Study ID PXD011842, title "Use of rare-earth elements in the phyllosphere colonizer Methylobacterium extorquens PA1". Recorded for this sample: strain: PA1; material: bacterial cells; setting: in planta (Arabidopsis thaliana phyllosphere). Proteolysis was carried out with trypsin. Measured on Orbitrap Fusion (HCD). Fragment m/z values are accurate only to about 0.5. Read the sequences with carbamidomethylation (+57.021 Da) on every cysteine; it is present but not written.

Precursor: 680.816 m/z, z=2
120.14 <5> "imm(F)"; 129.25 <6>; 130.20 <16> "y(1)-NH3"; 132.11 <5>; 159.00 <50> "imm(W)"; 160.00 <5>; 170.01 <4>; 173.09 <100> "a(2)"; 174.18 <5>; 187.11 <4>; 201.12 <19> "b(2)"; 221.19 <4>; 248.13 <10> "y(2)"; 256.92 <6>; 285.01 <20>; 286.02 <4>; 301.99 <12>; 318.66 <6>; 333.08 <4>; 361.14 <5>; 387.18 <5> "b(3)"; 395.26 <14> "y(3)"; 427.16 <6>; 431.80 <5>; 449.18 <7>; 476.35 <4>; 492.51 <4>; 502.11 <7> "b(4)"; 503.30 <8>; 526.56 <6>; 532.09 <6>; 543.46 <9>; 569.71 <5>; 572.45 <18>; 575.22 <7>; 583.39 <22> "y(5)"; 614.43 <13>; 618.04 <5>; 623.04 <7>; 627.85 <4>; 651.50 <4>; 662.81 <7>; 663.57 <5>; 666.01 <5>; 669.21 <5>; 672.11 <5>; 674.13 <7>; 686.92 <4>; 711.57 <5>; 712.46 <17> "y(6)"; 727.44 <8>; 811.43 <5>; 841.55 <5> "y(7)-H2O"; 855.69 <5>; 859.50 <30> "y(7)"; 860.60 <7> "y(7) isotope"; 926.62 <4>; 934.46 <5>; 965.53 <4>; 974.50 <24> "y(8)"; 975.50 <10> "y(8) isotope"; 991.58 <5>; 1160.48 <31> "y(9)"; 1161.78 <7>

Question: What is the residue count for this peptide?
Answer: 11 residues long.

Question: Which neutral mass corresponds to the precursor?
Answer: 1359.617 Da, which is the difference m/z − 1.00728 multiplied by 2.

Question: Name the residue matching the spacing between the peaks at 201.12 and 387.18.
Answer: The spacing comes out at 186.06. That corresponds to tryptophan (W), residue mass 186.08.

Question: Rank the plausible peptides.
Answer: SIWDFEGMFTK
Assignment confidence: almost certain, 99%

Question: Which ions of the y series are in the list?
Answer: y2, y3, y5, y6, y7, y8 and y9.

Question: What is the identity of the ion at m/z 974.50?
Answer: The peak at m/z 974.50 belongs to y(8), i.e. the last 8 residues (DFEGMFTK), charge 1+.